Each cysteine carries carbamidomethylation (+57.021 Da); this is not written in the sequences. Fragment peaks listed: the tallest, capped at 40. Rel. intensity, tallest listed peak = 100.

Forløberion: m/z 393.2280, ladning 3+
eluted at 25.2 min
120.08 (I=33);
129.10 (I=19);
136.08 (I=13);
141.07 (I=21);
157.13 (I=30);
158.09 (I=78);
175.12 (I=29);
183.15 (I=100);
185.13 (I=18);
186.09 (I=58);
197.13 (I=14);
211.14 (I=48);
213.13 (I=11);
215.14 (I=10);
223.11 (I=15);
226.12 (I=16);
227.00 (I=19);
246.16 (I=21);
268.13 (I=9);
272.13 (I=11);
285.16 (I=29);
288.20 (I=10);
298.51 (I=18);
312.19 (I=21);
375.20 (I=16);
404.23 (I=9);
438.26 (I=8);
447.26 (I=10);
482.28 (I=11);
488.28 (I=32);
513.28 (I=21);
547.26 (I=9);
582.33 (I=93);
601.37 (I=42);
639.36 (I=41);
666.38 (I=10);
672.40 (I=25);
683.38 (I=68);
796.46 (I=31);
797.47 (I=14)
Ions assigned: 175.12 y1 +R | 582.33 y5 | 683.38 y6 +T | 796.46 y7 +I | 447.26 y8^2+ +P | 298.51 y8^3+ | 186.09 b2 +NA | 285.16 b3 +V | 272.13 y2-NH3 | 438.26 y8-H2O^2+ | 488.28 y9-NH3^2+ | 268.13 b3-NH3 | 158.09 a2 | 183.15 int PI-CO | 197.13 int VP | 211.14 int PI | 215.14 int IT | 312.19 int PIT
First choice: NAVPITPT(-h2o)LNR
Conf.: good
Elemental formula: C52H88N16O15
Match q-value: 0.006
From protein: Alpha-S2-casein (CSN1S2, P02663)
Neutral mass: 1176.662 Da
Order taken from the database: N1-A2, P7-N10

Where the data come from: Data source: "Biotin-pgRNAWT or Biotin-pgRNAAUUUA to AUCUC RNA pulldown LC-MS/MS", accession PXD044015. Species sampled: Homo sapiens. The study looked for host proteins that bind hepatitis B virus pregenomic RNA (pgRNA) and control its nuclear export. Biotinylated pgRNA (wild type or ARE mutant) on streptavidin beads incubated with cell lysate, eluted with biotin; urea digestion, C18 StageTip desalting; Orbitrap Exploris 480 with FAIMS Pro, DDA proteomics. Experimental condition: material: cell lysate; extract: RNA pulldown eluate (biotinylated pgRNA bait). Proteins were subjected to digestion with trypsin. The mass spectrometer used was Orbitrap Exploris 480, with HCD as the fragmentation method.